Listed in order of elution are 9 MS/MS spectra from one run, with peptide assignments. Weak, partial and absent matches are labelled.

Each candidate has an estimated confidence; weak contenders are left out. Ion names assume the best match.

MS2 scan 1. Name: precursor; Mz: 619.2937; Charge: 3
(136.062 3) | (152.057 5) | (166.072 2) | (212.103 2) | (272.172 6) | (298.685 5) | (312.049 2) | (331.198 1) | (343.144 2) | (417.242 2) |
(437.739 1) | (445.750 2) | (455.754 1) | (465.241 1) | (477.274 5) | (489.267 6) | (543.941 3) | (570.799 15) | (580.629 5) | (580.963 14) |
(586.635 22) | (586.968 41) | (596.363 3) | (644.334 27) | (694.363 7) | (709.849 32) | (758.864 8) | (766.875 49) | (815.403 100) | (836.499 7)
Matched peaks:
* 212.103 = internal PN
* 272.172 = y2
* 298.685 = y5^2+
* 343.144 = internal PNM
* 417.242 = y8-H3PO4^2+
* 445.750 = y9-H3PO4^2+
* 489.267 = y10-H3PO4^2+
* 570.799 = y11-H3PO4^2+
* 586.635 = parent-H3PO4^3+
* 586.968 = parent-H3PO4^3+ isotope
* 596.363 = y5
* 644.334 = y12-H3PO4^2+
* 709.849 = y13-H3PO4^2+
* 766.875 = y14-H3PO4^2+
* 815.403 = y15-H3PO4^2+
Putative peptide: KPNMFYSGPAS[Phospho]PARPR (prob. 0.95)
Elemental formula: C79H123N24O24PS; Protein match: ATPase family AAA domain-containing protein 2 (Atad2, G3X963)

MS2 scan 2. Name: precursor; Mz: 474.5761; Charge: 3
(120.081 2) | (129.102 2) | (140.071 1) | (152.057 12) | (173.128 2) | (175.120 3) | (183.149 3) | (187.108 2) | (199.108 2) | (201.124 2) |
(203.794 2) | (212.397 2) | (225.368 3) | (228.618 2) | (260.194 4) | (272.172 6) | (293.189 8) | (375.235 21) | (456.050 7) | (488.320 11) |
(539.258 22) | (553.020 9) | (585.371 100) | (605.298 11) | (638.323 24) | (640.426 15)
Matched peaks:
* 173.128 = internal VT-CO
* 175.120 = y1
* 199.108 = internal TP
* 201.124 = internal VT
* 293.189 = y5^2+
* 375.235 = y3
* 488.320 = y4
* 539.258 = b5-H3PO4
* 585.371 = y5
* 638.323 = b6-H3PO4
Putative peptide: SS[Phospho]RPEVTPISLR (prob. 0.50); else S[Phospho]SRPEVTPISLR (prob. 0.50)
Protein match: GAS2-like protein 1 (Gas2l1, Q8JZP9)

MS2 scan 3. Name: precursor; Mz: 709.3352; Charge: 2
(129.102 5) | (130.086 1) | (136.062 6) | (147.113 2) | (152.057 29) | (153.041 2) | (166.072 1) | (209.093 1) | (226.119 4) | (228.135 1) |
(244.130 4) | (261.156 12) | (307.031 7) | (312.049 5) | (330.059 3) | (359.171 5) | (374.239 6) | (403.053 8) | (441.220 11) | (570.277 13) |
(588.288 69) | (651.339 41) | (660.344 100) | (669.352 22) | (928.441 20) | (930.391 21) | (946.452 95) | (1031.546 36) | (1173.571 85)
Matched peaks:
* 129.102 = y1-H2O
* 130.086 = y1-NH3
* 147.113 = y1
* 228.135 = internal NL
* 244.130 = y2-NH3
* 261.156 = y2
* 359.171 = internal PFN
* 374.239 = y3
* 441.220 = b4-H3PO4
* 588.288 = b5-H3PO4
* 660.344 = parent-H3PO4^2+
* 930.391 = b7
* 946.452 = b8-H3PO4
* 1173.571 = b10-H3PO4
Putative peptide: RQSS[Phospho]FPFNLNK (prob. 0.65); else RQS[Phospho]SFPFNLNK (prob. 0.30)
Protein match: Serine/threonine-protein phosphatase 2A 56 kDa regulatory subunit (Ppp2r5d, Q7TNL5)

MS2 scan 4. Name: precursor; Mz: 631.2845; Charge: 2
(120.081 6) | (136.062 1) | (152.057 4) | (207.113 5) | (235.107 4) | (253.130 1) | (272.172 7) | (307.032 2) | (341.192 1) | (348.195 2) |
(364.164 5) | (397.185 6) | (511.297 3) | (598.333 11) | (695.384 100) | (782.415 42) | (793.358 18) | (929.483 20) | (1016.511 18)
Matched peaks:
* 120.081 = imm(F)
* 207.113 = a2
* 235.107 = b2
* 272.172 = y2
* 341.192 = y3-H3PO4
* 348.195 = y7-H3PO4^2+
* 364.164 = b3-H2O
* 397.185 = y7^2+
* 511.297 = y5-H3PO4
* 598.333 = y6-H3PO4
* 695.384 = y7-H3PO4
* 782.415 = y8-H3PO4
* 793.358 = y7
* 929.483 = y9-H3PO4
* 1016.511 = y10-H3PO4
Putative peptide: FSFSPSAVS[Phospho]PR (prob. 0.95)
Elemental formula: C54H81N14O19P; Protein match: Pleckstrin homology domain-containing family G member 3 (Plekhg3, Q4VAC9)

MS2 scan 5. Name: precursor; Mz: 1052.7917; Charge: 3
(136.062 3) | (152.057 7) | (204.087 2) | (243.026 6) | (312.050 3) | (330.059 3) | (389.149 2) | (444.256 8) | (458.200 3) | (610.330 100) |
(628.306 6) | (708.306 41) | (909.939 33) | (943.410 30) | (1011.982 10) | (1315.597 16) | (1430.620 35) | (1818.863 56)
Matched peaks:
* 389.149 = internal C[Carbamidomethyl]ID
* 444.256 = y4
* 458.200 = b4
* 610.330 = y6-H3PO4
* 628.306 = b6
* 708.306 = y6
* 943.410 = b9
* 1315.597 = b12
* 1430.620 = b13
Putative peptide: GREDAVAEDVC[Carbamidomethyl]IDLTC[Carbamidomethyl]DSGSQAVPS[Phospho]PATR (prob. 0.90)
Elemental formula: C123H203N38O53PS2; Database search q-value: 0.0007

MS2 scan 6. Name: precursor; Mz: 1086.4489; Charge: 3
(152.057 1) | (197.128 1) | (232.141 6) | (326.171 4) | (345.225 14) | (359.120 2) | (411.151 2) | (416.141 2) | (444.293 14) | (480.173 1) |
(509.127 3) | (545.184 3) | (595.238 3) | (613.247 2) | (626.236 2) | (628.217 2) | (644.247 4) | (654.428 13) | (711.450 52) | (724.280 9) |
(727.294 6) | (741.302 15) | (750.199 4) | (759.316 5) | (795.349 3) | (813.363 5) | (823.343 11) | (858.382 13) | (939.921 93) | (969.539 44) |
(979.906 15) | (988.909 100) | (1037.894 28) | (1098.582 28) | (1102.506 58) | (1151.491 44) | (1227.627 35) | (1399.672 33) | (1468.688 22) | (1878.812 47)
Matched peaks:
* 197.128 = b2-H2O
* 232.141 = y2
* 326.171 = internal EVP
* 345.225 = y3
* 359.120 = internal END
* 416.141 = internal GEND
* 444.293 = y4
* 509.127 = internal PES[Phospho]D
* 613.247 = b6-NH3
* 654.428 = y6
* 711.450 = y7
* 741.302 = b7-H2O
* 759.316 = b7
* 858.382 = b8
* 969.539 = y9
* 988.909 = y18-H3PO4^2+
* 1037.894 = y18^2+
* 1098.582 = y10
* 1151.491 = y21-H3PO4^2+
* 1227.627 = y11
* 1399.672 = y13
* 1468.688 = y14-H3PO4
Putative peptide: TIGENDEVPVEPES[Phospho]DS[Phospho]GDEEEEGPIVLGR (prob. 0.90)
Elemental formula: C128H203N33O62P2; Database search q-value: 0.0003; Protein match: Probable ATP-dependent RNA helicase DDX27 (Ddx27, Q921N6)

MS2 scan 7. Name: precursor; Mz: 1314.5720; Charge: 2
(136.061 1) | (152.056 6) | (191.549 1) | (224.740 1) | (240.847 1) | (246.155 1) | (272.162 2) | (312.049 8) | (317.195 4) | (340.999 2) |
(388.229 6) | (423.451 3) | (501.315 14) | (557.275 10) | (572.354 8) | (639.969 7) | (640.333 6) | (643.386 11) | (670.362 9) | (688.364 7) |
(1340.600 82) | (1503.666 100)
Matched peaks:
* 246.155 = y2
* 272.162 = b3
* 317.195 = y3
* 388.229 = y4
* 501.315 = y5
* 572.354 = y6
* 643.386 = y7
* 670.362 = b7-H2O
* 688.364 = b7
Putative peptide: LSAITMALQYGS[Phospho]ES[Phospho]EEDAALAAAR (prob. 0.40); else LSAITMALQY[Phospho]GSES[Phospho]EEDAALAAAR (prob. 0.20); else LSAITMALQY[Phospho]GS[Phospho]ESEEDAALAAAR (prob. 0.15); else LSAIT[Phospho]MALQYGSES[Phospho]EEDAALAAAR (prob. 0.05); else something else (prob. 0.20)

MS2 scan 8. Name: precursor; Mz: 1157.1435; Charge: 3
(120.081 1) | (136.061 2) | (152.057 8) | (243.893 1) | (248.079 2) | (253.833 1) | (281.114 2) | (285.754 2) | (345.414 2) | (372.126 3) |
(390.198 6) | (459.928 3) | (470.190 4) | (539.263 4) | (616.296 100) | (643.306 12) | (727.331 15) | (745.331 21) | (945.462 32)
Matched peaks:
* 120.081 = imm(F)
* 390.198 = y3
* 470.190 = internal EPEN
* 616.296 = y5
* 643.306 = b6
* 727.331 = y6-H2O
* 745.331 = y6
* 945.462 = y8
Putative peptide: DTVNNVDTS[Phospho]SSDFTMLQEMEEASLEPENEK (prob. 0.15); else DTVNNVDTSS[Phospho]SDFTMLQEMEEASLEPENEK (prob. 0.15); else DTVNNVDTSSS[Phospho]DFTMLQEMEEASLEPENEK (prob. 0.15); else DTVNNVDT[Phospho]SSSDFTMLQEMEEASLEPENEK (prob. 0.10); else something else (prob. 0.45)

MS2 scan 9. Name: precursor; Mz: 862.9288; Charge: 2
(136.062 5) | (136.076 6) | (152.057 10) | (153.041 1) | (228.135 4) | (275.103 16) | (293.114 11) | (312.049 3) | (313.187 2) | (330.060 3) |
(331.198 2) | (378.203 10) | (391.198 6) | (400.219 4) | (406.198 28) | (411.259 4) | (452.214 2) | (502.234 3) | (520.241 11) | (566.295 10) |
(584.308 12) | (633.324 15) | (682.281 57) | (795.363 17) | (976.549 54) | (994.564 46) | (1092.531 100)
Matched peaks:
* 136.076 = imm(Y)
* 228.135 = internal IN
* 275.103 = b2-H2O
* 293.114 = b2
* 313.187 = y3-H2O
* 331.198 = y3
* 378.203 = a3
* 391.198 = internal YIN
* 400.219 = y4-H3PO4
* 406.198 = b3
* 411.259 = internal LPTV
* 502.234 = b4-H2O
* 520.241 = b4
* 584.308 = y6-H3PO4
* 633.324 = b5
* 682.281 = y6
* 795.363 = y7
* 994.564 = y10-H3PO4
* 1092.531 = y10
Putative peptide: [Acetyl]-SYINLPTVLPSS[Phospho]PSK (prob. 0.85); else [Acetyl]-SYINLPTVLPS[Phospho]SPSK (prob. 0.10)
Elemental formula: C75H122N17O27P; Protein match: Thymidine kinase, cytosolic (Tk1, P04184)

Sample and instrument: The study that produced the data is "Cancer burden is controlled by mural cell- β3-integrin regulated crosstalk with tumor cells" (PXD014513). Organism of origin: Mus musculus. The study asks how beta3-integrin on mural cells (pericytes) controls paracrine crosstalk with tumor cells. Phosphoproteomes were compared between wild-type and beta3-integrin-null pericytes, and between B16F0 melanoma cells treated for 24 hours with conditioned medium from wild-type or beta3-integrin-null pericytes. Recorded for this sample: extract: TiO2 phosphopeptide enrichment. Proteins were subjected to digestion with trypsin. What were the spectra measured on? Q Exactive Plus.